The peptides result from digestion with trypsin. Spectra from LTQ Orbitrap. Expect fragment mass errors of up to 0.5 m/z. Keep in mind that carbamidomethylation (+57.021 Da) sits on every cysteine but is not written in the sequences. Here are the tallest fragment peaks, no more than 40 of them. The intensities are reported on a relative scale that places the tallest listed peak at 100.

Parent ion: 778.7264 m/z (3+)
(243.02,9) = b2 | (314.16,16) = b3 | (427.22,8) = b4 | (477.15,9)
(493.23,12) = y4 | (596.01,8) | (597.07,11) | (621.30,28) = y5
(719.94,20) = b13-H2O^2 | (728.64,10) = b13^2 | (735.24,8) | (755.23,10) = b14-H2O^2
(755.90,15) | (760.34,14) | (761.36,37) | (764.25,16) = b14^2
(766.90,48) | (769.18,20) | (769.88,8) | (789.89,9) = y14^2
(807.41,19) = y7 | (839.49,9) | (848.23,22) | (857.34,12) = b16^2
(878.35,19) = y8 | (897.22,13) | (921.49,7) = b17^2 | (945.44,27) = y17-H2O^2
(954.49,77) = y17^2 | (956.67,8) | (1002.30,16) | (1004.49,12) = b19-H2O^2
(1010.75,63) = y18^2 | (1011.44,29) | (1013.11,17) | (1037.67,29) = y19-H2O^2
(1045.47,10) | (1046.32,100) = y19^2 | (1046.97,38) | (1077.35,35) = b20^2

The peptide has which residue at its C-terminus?
The residue is arginine (R).

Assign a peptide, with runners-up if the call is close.
NQALNTDNYGHDLASVQALQR[+6.0201]
Est. probability: 0.99

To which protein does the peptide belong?
Spectrin alpha chain, non-erythrocytic 1 (Sptan1, P16546), residues 1253 to 1273.

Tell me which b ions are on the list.
b2, b3, b4, b13, b14, b16, b17 and b20.

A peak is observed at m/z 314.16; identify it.
Identity of m/z 314.16: b3 - the first 3 residues (NQA), charge 1+.